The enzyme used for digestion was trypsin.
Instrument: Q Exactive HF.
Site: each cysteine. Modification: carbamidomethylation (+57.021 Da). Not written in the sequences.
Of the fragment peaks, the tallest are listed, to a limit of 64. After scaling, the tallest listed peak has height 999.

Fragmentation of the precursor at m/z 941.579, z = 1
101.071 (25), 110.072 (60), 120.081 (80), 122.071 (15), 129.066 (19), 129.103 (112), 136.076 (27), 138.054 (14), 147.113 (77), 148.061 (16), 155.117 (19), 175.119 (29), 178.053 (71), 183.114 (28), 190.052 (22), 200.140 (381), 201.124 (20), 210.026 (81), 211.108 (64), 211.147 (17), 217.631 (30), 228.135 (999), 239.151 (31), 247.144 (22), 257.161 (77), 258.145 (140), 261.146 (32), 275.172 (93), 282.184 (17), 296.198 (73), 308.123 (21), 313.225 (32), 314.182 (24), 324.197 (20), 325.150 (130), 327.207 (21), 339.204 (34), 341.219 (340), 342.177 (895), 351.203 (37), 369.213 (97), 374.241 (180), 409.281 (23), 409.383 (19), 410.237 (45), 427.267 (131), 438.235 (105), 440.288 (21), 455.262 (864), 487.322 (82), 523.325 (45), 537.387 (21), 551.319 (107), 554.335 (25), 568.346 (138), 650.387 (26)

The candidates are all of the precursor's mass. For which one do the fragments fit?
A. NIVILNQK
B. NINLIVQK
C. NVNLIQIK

B = NINLIVQK. b and y ions matched: 5 for A, 8 for B and 2 for C.

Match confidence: 99%
Ions assigned: 228.14 -> b2; 342.18 -> b3; 455.26 -> b4; 200.14 -> a2; 341.22 -> internal-INL; 374.24 -> y3; 568.35 -> b5; 427.27 -> a4; 129.10 -> y1-H2O; 551.32 -> b5-NH3; 438.24 -> b4-NH3; 275.17 -> y2; 487.32 -> y4; 257.16 -> y2-H2O; 147.11 -> y1; 650.39 -> b6-NH3; 101.07 -> immonium Q; 314.18 -> a3; 440.29 -> internal-NLIV